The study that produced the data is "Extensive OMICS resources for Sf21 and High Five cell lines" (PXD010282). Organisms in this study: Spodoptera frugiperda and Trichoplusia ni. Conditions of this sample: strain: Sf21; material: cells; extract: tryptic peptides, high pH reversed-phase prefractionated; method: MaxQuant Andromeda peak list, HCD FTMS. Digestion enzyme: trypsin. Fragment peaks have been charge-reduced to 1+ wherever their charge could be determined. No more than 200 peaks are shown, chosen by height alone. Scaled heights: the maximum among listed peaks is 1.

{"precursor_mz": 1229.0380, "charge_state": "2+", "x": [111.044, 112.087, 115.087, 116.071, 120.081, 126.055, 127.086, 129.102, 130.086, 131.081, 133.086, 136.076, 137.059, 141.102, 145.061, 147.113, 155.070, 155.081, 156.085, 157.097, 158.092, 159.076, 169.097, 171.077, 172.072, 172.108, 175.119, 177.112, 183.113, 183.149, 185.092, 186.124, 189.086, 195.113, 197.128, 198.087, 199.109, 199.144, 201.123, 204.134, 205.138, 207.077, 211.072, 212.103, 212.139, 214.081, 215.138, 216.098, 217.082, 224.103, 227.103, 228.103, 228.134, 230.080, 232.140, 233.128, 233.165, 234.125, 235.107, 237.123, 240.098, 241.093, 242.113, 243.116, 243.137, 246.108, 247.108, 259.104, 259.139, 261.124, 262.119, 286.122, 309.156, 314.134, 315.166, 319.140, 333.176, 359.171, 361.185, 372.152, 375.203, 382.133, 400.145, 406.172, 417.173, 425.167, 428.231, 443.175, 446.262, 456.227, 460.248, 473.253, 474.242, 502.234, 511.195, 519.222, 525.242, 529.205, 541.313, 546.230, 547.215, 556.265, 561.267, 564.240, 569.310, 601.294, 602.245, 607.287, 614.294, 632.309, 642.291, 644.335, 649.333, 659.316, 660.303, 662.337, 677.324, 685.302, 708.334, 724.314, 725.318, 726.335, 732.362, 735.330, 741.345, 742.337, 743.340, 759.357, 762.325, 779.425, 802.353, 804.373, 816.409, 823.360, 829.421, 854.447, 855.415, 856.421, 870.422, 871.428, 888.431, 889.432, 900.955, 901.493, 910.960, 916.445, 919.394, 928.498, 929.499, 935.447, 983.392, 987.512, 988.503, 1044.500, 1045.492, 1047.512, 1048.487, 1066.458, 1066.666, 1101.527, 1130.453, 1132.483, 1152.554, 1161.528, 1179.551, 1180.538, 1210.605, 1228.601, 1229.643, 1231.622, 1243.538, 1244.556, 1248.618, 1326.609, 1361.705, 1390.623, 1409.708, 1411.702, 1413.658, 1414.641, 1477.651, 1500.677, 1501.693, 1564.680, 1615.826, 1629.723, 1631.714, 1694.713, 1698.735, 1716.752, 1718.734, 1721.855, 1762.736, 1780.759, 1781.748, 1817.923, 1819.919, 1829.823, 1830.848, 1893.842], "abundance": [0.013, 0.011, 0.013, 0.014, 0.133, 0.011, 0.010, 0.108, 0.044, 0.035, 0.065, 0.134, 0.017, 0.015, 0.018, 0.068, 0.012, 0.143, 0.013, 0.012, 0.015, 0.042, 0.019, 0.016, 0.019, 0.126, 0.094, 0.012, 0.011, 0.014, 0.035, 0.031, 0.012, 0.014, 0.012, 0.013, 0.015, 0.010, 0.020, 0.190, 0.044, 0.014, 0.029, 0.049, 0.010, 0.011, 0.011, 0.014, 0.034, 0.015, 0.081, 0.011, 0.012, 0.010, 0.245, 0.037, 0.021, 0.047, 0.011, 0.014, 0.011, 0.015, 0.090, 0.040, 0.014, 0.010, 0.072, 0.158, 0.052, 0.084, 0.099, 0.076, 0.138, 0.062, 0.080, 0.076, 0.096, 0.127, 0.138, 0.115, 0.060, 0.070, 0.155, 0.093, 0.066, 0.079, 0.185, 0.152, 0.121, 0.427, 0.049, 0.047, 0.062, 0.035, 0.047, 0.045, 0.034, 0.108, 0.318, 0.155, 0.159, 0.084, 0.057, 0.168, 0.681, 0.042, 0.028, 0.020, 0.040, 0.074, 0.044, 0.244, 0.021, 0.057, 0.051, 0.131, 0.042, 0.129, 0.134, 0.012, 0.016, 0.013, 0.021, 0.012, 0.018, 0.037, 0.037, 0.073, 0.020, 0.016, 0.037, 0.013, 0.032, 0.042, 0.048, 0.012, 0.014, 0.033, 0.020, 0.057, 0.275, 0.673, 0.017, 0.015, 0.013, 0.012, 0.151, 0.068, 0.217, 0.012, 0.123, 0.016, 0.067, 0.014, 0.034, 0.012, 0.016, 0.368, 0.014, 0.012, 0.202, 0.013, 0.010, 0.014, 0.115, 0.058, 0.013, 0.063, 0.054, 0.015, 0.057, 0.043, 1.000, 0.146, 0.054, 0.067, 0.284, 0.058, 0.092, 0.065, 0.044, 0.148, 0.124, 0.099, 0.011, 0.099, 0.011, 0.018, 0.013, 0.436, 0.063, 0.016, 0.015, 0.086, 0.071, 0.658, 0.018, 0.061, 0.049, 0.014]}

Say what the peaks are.
175.119 y1, 232.140 y2, 361.185 y3, 460.248 y4, 607.287 y5, 708.334 y6, 823.360 y7, 983.392 y8, 1130.453 y9, 1243.538 y10, 1390.623 y11, 1477.651 y12, 1564.680 y13, 1780.759 y15, 1893.842 y16, 159.076 b2, 246.108 b3, 417.173 b5, 564.240 b6, 677.324 b7, 158.092 y1-NH3, 644.335 y6-CH4SO, 919.394 y8-CH4SO, 1066.458 y9-CH4SO, 1179.551 y10-CH4SO, 1326.609 y11-CH4SO, 1500.677 y13-CH4SO, 1629.723 y14-CH4SO, 1716.752 y15-CH4SO, 1762.736 y15-H2O, 400.145 b5-NH3, 546.230 b6-H2O, 547.215 b6-NH3, 659.316 b7-H2O, 660.303 b7-NH3, 131.081 a2, 649.333 a7, 112.087 imm. R-NH3, 120.081 imm. F, 1501.693 y13-CH4SO M+1, 1781.748 y15 M+1

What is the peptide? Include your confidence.
SASGNFISESSFIFC[Carbamidomethyl]DTM[Oxidation]VEGR (near certain, 99%)